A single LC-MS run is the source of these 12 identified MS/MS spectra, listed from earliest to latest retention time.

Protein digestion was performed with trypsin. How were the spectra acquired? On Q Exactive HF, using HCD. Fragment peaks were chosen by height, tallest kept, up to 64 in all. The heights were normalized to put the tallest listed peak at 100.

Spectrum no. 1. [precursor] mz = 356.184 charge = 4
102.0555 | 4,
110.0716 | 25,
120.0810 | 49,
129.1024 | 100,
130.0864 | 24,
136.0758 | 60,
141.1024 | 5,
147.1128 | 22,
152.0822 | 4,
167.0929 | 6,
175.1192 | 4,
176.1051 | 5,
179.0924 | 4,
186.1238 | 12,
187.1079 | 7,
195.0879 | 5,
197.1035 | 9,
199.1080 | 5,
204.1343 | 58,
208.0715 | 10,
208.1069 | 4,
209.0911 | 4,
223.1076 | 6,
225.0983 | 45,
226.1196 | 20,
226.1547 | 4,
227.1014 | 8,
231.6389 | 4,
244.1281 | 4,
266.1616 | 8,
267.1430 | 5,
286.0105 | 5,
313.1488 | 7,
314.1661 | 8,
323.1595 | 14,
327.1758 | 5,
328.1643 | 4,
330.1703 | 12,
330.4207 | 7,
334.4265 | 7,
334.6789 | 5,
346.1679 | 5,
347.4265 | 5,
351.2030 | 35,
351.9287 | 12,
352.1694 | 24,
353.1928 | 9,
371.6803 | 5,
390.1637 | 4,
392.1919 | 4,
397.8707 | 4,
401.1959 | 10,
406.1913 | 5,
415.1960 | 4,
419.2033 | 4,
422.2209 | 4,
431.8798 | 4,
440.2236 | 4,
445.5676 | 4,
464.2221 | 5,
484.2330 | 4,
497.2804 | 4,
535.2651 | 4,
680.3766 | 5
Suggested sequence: SHKPEYSNKFGK, 99%
PTMs: none
Calculated monoisotopic mass: 1420.7099 Da
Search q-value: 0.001
Annotation:
102.0555 → imm E
110.0716 → imm H
120.0810 → imm F
129.1024 → y1-H2O
130.0864 → y1-NH3
136.0758 → imm Y
147.1128 → y1
176.1051 → y3^2
186.1238 → y2-H2O
187.1079 → y2-NH3
197.1035 → a2
199.1080 → PE-CO internal
204.1343 → y2
209.0911 → PE-H2O internal
225.0983 → b2
226.1547 → KP internal
227.1014 → PE internal
231.6389 → y4-NH3^2
266.1616 → HK internal
334.4265 → y11^4
334.6789 → y11^4+i
351.2030 → y3
351.9287 → p-NH3^4
353.1928 → b3
371.6803 → b6^2
390.1637 → PEY internal
406.1913 → b7-H2O^2
415.1960 → b7^2
422.2209 → y7^2
445.5676 → y11^3
535.2651 → y9^2
680.3766 → y6

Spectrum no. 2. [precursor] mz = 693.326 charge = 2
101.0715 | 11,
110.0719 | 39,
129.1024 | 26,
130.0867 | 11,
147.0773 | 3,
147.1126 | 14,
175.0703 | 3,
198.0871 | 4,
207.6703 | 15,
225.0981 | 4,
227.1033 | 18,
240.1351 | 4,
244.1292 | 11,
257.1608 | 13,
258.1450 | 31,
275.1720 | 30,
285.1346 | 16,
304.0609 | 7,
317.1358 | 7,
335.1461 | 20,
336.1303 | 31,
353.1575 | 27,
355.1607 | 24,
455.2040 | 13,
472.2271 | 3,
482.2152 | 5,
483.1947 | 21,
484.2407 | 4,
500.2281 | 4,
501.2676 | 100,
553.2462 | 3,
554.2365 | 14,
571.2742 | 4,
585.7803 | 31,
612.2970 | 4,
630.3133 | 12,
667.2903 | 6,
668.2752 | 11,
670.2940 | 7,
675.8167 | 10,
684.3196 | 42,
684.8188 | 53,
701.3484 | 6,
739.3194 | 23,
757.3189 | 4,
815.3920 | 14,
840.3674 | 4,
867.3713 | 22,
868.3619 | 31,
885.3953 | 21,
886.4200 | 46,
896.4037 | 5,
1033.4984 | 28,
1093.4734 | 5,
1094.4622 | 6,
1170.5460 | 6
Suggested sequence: QSHFANAEPEQK, 99%
PTMs: none
Calculated monoisotopic mass: 1384.6371 Da
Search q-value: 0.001
Annotation:
101.0715 → a1
110.0719 → imm H
129.1024 → y1-H2O
130.0867 → y1-NH3
147.1126 → y1
198.0871 → b2-H2O
225.0981 → SH internal
227.1033 → EP internal
257.1608 → y2-H2O
258.1450 → y2-NH3
275.1720 → y2
285.1346 → HF internal
335.1461 → b3-H2O
336.1303 → b3-NH3
353.1575 → b3
355.1607 → PEQ internal
482.2152 → b4-H2O
483.1947 → b4-NH3
484.2407 → y4-NH3
500.2281 → b4
501.2676 → y4
553.2462 → b5-H2O
554.2365 → b5-NH3
585.7803 → y10^2
612.2970 → y5-H2O
630.3133 → y5
667.2903 → b6-H2O
668.2752 → b6-NH3
684.3196 → p-H2O^2
684.8188 → p-NH3^2
701.3484 → y6
739.3194 → b7-NH3
815.3920 → y7
867.3713 → b8-H2O
868.3619 → b8-NH3
885.3953 → b8
886.4200 → y8
1033.4984 → y9
1093.4734 → b10-H2O
1094.4622 → b10-NH3
1170.5460 → y10

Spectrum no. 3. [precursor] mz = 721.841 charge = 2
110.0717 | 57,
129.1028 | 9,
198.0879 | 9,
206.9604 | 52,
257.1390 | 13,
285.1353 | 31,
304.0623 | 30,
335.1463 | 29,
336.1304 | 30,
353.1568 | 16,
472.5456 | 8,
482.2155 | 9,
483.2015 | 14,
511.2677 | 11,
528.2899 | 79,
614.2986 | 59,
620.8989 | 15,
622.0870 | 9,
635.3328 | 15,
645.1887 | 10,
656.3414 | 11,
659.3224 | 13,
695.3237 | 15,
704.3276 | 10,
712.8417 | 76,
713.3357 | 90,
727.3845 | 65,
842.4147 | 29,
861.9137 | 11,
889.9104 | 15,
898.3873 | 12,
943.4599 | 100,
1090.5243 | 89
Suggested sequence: QSHFTDAQPQQR, 99%
PTMs: none
Calculated monoisotopic mass: 1441.6698 Da
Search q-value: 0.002
Annotation:
110.0717 → imm H
198.0879 → b2-H2O
257.1390 → HF-CO internal
285.1353 → HF internal
335.1463 → b3-H2O
336.1304 → b3-NH3
353.1568 → b3
482.2155 → b4-H2O
483.2015 → b4-NH3
511.2677 → y4-NH3
528.2899 → y4
614.2986 → y10^2
656.3414 → y5
712.8417 → p-H2O^2
713.3357 → p-NH3^2
727.3845 → y6
842.4147 → y7
943.4599 → y8
1090.5243 → y9

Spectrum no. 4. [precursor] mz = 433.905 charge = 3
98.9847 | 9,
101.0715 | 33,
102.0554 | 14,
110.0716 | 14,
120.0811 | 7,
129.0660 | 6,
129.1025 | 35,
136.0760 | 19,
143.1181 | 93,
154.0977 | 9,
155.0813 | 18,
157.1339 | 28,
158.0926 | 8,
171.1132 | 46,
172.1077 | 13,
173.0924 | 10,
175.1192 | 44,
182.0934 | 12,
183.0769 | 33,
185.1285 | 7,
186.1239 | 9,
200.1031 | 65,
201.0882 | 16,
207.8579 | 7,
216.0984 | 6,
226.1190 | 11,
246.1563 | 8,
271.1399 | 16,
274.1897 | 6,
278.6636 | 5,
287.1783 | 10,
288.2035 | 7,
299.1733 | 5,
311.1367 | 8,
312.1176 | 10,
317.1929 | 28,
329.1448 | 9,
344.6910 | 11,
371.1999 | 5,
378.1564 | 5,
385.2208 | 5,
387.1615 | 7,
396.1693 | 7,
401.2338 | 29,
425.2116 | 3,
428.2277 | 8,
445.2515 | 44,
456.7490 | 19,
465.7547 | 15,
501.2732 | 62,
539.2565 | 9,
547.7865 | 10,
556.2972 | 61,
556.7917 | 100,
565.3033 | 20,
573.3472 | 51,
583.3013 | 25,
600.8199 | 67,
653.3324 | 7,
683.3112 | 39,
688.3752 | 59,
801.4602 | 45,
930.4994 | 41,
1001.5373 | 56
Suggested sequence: VAQAELDKQAAR, 99%
PTMs: none
Calculated monoisotopic mass: 1298.6943 Da
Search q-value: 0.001
Annotation:
101.0715 → imm Q
102.0554 → imm E
143.1181 → a2
158.0926 → y1-NH3
171.1132 → b2
172.1077 → AQ-CO internal
173.0924 → AE-CO internal
175.1192 → y1
183.0769 → AE-H2O internal
200.1031 → AQ internal
201.0882 → AE internal
246.1563 → y2
271.1399 → AQA internal
278.6636 → y5-NH3^2
287.1783 → y5^2
299.1733 → b3
311.1367 → QAE-H2O internal
317.1929 → y3
329.1448 → QAE internal
344.6910 → y6^2
401.2338 → y7^2
445.2515 → y4
456.7490 → y8-H2O^2
465.7547 → y8^2
501.2732 → y9^2
556.2972 → y10-H2O^2
556.7917 → y10-NH3^2
565.3033 → y10^2
573.3472 → y5
600.8199 → y11^2
688.3752 → y6
801.4602 → y7
930.4994 → y8
1001.5373 → y9

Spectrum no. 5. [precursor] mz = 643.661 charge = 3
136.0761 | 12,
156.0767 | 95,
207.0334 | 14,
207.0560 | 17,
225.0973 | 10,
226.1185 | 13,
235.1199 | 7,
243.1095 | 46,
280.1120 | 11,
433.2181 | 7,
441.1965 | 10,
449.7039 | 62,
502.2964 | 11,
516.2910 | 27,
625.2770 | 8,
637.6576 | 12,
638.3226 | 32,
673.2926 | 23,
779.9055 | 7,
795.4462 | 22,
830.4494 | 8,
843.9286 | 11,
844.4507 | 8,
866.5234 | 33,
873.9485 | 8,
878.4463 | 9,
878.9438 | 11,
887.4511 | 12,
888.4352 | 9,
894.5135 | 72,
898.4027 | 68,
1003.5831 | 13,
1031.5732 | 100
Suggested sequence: LSGNRGPLVHPQSQSQSH, 90%
PTMs: none
Calculated monoisotopic mass: 1927.9613 Da
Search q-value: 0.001
Annotation:
156.0767 → y1
225.0973 → y2-H2O
226.1185 → PQ internal
235.1199 → HP internal
243.1095 → y2
449.7039 → y8^2
516.2910 → b10^2
637.6576 → p-H2O^3
673.2926 → y6
779.9055 → b15^2
795.4462 → b8
843.9286 → b16^2
866.5234 → a9
878.4463 → b17-H2O^2
878.9438 → b17-NH3^2
887.4511 → b17^2
894.5135 → b9
898.4027 → y8
1003.5831 → a10
1031.5732 → b10

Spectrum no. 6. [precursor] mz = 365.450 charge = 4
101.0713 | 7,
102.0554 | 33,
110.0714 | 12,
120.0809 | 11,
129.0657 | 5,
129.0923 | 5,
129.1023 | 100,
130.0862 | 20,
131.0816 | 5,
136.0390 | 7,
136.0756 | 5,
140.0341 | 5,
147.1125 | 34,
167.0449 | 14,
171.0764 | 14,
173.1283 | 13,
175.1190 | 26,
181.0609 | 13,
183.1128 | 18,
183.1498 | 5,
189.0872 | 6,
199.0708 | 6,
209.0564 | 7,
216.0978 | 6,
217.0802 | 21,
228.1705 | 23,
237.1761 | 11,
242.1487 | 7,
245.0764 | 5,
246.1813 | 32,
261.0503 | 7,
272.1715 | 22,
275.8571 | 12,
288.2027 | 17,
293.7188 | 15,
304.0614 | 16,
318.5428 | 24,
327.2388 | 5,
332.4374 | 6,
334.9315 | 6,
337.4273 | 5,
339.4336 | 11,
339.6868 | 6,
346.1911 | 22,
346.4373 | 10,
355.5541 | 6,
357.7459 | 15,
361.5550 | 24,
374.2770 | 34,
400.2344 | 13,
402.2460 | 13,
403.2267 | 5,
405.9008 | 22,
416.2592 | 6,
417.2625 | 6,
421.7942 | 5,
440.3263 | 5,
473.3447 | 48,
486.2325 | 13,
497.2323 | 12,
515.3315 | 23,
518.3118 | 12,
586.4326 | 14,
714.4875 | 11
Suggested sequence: NEDEEKGAIVKVK, 99%
PTMs: none
Calculated monoisotopic mass: 1457.7726 Da
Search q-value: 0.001
Annotation:
102.0554 → imm E
129.1023 → y1-H2O
130.0862 → y1-NH3
147.1125 → y1
216.0978 → a2
228.1705 → y2-H2O
237.1761 → y4^2
242.1487 → GAI internal
246.1813 → y2
293.7188 → y5^2
327.2388 → VKV internal
357.7459 → y7^2
374.2770 → y3
405.9008 → y11^3
421.7942 → y8^2
440.3263 → IVKV internal
473.3447 → y4
586.4326 → y5
714.4875 → y7

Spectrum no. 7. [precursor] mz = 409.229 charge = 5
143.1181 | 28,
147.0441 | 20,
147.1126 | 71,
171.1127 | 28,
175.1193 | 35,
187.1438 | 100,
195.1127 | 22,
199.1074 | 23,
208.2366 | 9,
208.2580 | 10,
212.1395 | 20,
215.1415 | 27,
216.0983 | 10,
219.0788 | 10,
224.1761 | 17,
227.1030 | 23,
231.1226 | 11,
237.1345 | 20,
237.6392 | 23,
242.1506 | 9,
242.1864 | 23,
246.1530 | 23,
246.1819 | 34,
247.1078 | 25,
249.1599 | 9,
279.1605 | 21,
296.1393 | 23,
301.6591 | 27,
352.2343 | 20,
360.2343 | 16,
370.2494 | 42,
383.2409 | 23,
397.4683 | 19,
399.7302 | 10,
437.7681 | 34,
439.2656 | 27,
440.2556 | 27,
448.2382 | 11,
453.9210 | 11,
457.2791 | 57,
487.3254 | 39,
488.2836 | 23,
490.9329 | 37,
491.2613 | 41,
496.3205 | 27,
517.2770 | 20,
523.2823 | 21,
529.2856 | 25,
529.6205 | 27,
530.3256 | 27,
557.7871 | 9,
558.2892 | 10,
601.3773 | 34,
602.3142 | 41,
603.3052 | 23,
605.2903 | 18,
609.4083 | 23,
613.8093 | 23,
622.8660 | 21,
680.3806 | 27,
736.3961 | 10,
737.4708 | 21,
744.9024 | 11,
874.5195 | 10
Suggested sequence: KLQSPEDGQGKHQIIHVK, 99%
PTMs: none
Calculated monoisotopic mass: 2041.1069 Da
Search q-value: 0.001
Annotation:
147.1126 → y1
224.1761 → b2-H2O
242.1864 → b2
246.1819 → y2
352.2343 → b3-H2O
370.2494 → b3
383.2409 → y3
437.7681 → y7^2
439.2656 → b4-H2O
440.2556 → b4-NH3
453.9210 → y12^3
457.2791 → b4
496.3205 → y4
529.2856 → y14^3
529.6205 → y14^3+i
530.3256 → y9^2
558.2892 → y15^3
609.4083 → y5
622.8660 → y11^2
680.3806 → y12^2
736.3961 → y13-NH3^2
737.4708 → y6
744.9024 → y13^2
874.5195 → y7

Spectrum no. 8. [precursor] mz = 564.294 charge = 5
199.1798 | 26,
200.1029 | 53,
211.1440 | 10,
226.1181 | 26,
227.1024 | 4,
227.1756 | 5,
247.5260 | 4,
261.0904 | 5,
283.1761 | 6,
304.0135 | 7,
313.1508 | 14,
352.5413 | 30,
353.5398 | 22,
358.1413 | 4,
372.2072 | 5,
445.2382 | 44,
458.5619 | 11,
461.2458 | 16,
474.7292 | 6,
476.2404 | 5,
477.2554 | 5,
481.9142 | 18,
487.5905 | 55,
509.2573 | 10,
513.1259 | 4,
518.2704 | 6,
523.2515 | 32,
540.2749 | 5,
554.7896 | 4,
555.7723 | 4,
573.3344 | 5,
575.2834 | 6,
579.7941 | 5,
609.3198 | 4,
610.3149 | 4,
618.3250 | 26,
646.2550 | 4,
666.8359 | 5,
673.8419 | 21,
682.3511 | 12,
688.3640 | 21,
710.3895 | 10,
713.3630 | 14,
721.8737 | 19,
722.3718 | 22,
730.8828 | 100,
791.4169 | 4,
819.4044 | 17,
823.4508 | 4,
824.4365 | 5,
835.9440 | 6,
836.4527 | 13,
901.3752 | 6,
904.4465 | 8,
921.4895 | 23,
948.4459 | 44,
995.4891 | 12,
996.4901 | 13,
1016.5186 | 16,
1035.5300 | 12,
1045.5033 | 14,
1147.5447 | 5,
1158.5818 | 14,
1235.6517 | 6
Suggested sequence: AQPGKEYLMEPLPQSINPNHKPSNK, 90%
PTMs: none
Calculated monoisotopic mass: 2816.4279 Da
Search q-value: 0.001
Annotation:
200.1029 → b2
211.1440 → PL internal
226.1181 → QP internal
227.1024 → EP internal
261.0904 → ME internal
283.1761 → PGK internal
313.1508 → PQS internal
358.1413 → MEP internal
445.2382 → y4
461.2458 → y8^2
477.2554 → PNHK internal
487.5905 → y13^3
509.2573 → y9-H2O^2
518.2704 → y9^2
540.2749 → PQSIN internal
573.3344 → y5
575.2834 → PGKEY internal
609.3198 → y11-H2O^2
618.3250 → y11^2
673.8419 → y12-NH3^2
682.3511 → y12^2
688.3640 → PGKEYL internal
710.3895 → y6
721.8737 → y13-H2O^2
722.3718 → y13-NH3^2
730.8828 → y13^2
824.4365 → y7
835.9440 → y15^2
921.4895 → y8
1035.5300 → y9
1147.5447 → b10
1235.6517 → y11

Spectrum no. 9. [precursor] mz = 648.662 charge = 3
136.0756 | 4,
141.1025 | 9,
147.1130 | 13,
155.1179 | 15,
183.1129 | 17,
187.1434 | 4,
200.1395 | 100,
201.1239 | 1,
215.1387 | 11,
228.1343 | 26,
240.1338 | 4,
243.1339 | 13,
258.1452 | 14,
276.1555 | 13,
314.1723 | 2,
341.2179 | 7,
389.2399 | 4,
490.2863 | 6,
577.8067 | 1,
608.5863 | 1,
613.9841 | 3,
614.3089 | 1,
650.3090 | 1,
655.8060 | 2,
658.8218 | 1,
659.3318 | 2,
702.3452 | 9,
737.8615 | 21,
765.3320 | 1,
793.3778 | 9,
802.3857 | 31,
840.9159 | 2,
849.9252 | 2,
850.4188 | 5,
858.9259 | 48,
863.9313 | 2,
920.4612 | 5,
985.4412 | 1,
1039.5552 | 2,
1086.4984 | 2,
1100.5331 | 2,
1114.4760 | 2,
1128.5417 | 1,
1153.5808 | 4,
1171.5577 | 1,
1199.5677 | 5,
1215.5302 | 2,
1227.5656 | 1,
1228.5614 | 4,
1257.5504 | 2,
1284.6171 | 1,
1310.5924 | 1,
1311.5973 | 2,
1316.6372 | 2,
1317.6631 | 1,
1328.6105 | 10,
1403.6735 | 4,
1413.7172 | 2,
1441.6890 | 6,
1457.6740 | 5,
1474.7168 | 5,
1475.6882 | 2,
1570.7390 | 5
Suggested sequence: NILEASYNTRYETIEK, 99%
PTMs: none
Calculated monoisotopic mass: 1942.9636 Da
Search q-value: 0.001
Annotation:
136.0756 → imm Y
147.1130 → y1
187.1434 → TI-CO internal
200.1395 → a2
215.1387 → TI internal
228.1343 → b2
243.1339 → LE internal
258.1452 → y2-H2O
276.1555 → y2
314.1723 → LEA internal
341.2179 → b3
389.2399 → y3
490.2863 → y4
650.3090 → y10-NH3^2
658.8218 → y10^2
702.3452 → y11^2
737.8615 → y12^2
793.3778 → y13-H2O^2
802.3857 → y13^2
849.9252 → y14-H2O^2
850.4188 → y14-NH3^2
858.9259 → y14^2
1153.5808 → y9
1316.6372 → y10
1403.6735 → y11
1474.7168 → y12

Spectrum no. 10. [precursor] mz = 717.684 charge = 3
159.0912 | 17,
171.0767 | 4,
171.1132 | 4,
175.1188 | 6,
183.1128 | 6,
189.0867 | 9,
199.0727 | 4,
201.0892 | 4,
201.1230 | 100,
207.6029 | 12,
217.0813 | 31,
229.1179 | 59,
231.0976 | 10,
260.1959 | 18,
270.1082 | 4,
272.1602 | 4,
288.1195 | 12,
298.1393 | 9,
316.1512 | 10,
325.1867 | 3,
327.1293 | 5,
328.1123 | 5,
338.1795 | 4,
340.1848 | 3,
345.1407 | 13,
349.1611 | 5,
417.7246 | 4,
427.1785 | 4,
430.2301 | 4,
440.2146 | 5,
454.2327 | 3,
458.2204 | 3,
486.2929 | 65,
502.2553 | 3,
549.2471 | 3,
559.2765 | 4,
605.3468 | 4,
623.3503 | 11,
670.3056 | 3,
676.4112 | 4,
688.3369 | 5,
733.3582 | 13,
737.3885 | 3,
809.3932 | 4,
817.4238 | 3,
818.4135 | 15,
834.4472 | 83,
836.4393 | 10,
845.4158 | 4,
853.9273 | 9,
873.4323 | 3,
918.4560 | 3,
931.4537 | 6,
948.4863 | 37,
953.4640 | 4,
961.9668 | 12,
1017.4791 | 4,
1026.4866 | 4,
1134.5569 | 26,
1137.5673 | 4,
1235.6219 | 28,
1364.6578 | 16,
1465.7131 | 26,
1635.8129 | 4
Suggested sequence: VESEAGLTETWNPNHPELK, 99%
PTMs: none
Calculated monoisotopic mass: 2150.0280 Da
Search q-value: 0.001
Annotation:
159.0912 → imm W
171.1132 → GL internal
189.0867 → ES-CO internal
199.0727 → ES-H2O internal
201.0892 → EA internal
201.1230 → a2
217.0813 → ES internal
229.1179 → b2
231.0976 → TE internal
260.1959 → y2
270.1082 → SEA-H2O internal
272.1602 → GLT internal
288.1195 → SEA internal
298.1393 → b3-H2O
316.1512 → b3
340.1848 → PEL internal
345.1407 → SEAG internal
349.1611 → PNH internal
417.7246 → y7^2
427.1785 → b4-H2O
486.2929 → y4
559.2765 → y9-NH3^2
605.3468 → y5-H2O
623.3503 → y5
688.3369 → PNHPEL internal
733.3582 → y12^2
737.3885 → y6
809.3932 → y14-H2O^2
817.4238 → y7-NH3
818.4135 → y14^2
834.4472 → y7
845.4158 → y15-NH3^2
853.9273 → y15^2
918.4560 → y16^2
931.4537 → y8-NH3
948.4863 → y8
953.4640 → y17-NH3^2
961.9668 → y17^2
1017.4791 → b10
1026.4866 → y18^2
1134.5569 → y9
1235.6219 → y10
1364.6578 → y11
1465.7131 → y12
1635.8129 → y14

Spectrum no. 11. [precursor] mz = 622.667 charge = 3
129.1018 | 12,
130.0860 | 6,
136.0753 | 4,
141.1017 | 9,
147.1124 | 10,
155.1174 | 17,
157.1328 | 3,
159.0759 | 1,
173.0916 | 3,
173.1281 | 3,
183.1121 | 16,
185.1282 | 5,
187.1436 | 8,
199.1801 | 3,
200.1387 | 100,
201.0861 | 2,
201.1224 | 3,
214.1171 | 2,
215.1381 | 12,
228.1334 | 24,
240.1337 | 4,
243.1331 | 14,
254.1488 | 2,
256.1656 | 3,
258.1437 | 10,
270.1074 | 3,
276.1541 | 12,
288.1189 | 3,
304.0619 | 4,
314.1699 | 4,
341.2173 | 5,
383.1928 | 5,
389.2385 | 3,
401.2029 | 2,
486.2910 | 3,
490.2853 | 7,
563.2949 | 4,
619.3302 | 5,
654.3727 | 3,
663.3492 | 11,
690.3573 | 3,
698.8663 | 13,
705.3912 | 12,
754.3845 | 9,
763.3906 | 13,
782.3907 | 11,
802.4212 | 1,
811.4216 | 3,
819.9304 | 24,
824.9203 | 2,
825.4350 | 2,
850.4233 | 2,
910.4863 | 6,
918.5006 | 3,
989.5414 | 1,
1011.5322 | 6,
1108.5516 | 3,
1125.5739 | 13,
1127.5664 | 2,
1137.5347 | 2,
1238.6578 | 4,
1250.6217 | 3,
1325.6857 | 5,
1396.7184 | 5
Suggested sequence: NILEASLNTKYETIEK, 99%
PTMs: none
Calculated monoisotopic mass: 1864.9782 Da
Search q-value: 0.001
Annotation:
129.1018 → y1-H2O
130.0860 → y1-NH3
136.0753 → imm Y
147.1124 → y1
159.0759 → AS internal
173.0916 → EA-CO internal
173.1281 → SL-CO internal
183.1121 → SL-H2O internal
187.1436 → TI-CO internal
200.1387 → a2
201.0861 → EA internal
201.1224 → SL internal
215.1381 → TI internal
228.1334 → b2
243.1331 → LE internal
258.1437 → y2-H2O
270.1074 → EAS-H2O internal
276.1541 → y2
288.1189 → EAS internal
314.1699 → LEA internal
341.2173 → b3
389.2385 → y3
401.2029 → LEAS internal
490.2853 → y4
563.2949 → y9^2
619.3302 → y5
663.3492 → y11^2
690.3573 → y12-NH3^2
698.8663 → y12^2
754.3845 → y13-H2O^2
763.3906 → y13^2
782.3907 → y6
811.4216 → y14-NH3^2
819.9304 → y14^2
910.4863 → y7
1011.5322 → y8
1108.5516 → y9-NH3
1125.5739 → y9
1238.6578 → y10
1325.6857 → y11
1396.7184 → y12

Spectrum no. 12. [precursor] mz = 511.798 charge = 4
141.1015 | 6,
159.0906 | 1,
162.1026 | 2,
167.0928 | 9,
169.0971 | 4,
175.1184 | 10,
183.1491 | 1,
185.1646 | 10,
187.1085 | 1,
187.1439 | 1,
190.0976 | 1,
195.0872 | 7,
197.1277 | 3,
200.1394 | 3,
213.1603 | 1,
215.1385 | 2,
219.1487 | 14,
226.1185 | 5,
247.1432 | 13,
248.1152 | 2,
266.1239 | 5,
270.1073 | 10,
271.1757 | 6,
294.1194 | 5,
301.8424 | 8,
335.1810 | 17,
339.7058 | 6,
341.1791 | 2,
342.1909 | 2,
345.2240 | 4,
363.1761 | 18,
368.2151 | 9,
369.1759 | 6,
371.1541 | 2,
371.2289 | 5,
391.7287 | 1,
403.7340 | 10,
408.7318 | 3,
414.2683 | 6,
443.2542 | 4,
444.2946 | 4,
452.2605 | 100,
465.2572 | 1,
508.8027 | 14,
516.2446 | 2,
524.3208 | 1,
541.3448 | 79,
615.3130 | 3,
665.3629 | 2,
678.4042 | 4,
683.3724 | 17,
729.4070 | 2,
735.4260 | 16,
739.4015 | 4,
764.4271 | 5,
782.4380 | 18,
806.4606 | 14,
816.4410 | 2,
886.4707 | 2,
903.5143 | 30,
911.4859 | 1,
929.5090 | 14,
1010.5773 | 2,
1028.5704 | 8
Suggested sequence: AKLTPGDVFVIPAGHPVAVR, 99%
PTMs: none
Calculated monoisotopic mass: 2043.1629 Da
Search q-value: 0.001
Annotation:
141.1015 → PA-CO internal
167.0928 → GH-CO internal
169.0971 → PA internal
175.1184 → y1
185.1646 → VI-CO internal
187.1439 → LT-CO internal
195.0872 → GH internal
197.1277 → PV internal
200.1394 → b2
213.1603 → VI internal
215.1385 → LT internal
219.1487 → VF-CO internal
226.1185 → PAG internal
247.1432 → VF internal
266.1239 → AGH internal
270.1073 → PGD internal
271.1757 → y5^2
301.8424 → y9^3
339.7058 → y6^2
342.1909 → b7^2
345.2240 → y3
363.1761 → PAGH internal
368.2151 → y7^2
369.1759 → PGDV internal
371.1541 → TPGD internal
403.7340 → y8^2
414.2683 → b4
444.2946 → y4
452.2605 → y9^2
465.2572 → b9^2
508.8027 → y10^2
516.2446 → PGDVF internal
524.3208 → y5-NH3
541.3448 → y5
615.3130 → PGDVFV internal
665.3629 → b7-H2O
678.4042 → y6
683.3724 → b7
735.4260 → y7
764.4271 → b8-H2O
782.4380 → b8
806.4606 → y8
903.5143 → y9
929.5090 → b9
1028.5704 → b10